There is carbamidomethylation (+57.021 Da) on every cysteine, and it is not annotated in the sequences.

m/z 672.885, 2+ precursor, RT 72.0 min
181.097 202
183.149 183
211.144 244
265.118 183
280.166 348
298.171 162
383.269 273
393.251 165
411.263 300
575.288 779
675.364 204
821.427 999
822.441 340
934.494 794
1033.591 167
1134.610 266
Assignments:
y9+: 821.43
y10+: 934.49
y7+: 575.29
b4+: 411.26
y12+: 1134.61
b2+: 211.14
a2+: 183.15
y11+: 1033.59
b4-H2O+: 393.25
Possible identities:
1. LPTVLFVGGSAGAR, 90%
Molecular formula: C61H101N17O17
Theoretical neutral mass: 1343.7561 Da
Cleavages seen: 5 of 13
Source protein: UDP-N-acetylglucosamine--N-acetylmuramyl-(pentapeptide) pyrophosphoryl-undecaprenol N-acetylglucosamine transferase (murG, Q04LK0)
Location: 186-199

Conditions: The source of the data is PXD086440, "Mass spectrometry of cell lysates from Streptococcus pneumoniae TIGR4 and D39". Organisms in this study: Streptococcus pneumoniae TIGR4 and Streptococcus pneumoniae D39. Cell lysates of Streptococcus pneumoniae strains TIGR4, a TIGR4 prp deletion mutant and D39 were fractionated by size-exclusion chromatography to identify an unknown protease. Protein bands from SDS-PAGE of the collected fractions were excised and identified by LC-MS/MS. Conditions of this sample: strain: TIGR4; genotype: wild type; material: cell lysate; extract: size-exclusion fractions 4-5, >10 kDa, SDS-PAGE band. Protein cleavage by trypsin. The measurements were made on Q Exactive HF.